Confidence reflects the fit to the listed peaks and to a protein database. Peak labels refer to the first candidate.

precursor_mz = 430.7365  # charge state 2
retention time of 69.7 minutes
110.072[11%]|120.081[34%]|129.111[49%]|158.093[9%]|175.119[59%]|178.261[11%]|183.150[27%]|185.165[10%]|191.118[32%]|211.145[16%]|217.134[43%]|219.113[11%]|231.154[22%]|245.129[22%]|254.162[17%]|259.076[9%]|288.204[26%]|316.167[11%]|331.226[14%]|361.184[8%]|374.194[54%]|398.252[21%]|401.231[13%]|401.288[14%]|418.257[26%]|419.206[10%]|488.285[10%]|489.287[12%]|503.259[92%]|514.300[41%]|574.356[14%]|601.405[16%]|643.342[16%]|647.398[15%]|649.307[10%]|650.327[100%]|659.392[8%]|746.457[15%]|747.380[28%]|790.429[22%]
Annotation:
* 650.327 = y6
* 503.259 = y5
* 175.119 = y1
* 374.194 = y7 2+
* 217.134 = int. PF-CO
* 120.081 = imm(F)
* 191.118 = int. FA-CO
* 747.380 = y7
* 183.150 = a2
* 245.129 = int. PF
* 211.145 = b2
* 219.113 = int. FA
* 316.167 = int. PFA
* 158.093 = y1-NH3
* 361.184 = y3
Best hit: LPFAAADR 0.98
Formula: C39H61N11O11
Calculated monoisotopic mass: 859.4552 Da
Precursor mass error: +3.8 ppm
Intensity explained: 56%
Cleavages seen: 5 of 7
Source protein: Phosphomannomutase protein (noeK, Q2K579)
Location: 374-381
Residues the ladder does not order: A6-D7

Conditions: The sample derives from Rhizobium etli CFN 42. Sample conditions: strain: CFN42; material: free-living cells; setting: free-living culture; time: 6 h growth; medium: minimal medium with ammonium chloride and succinate. The digestion used trypsin. Instrument: LTQ, HCD.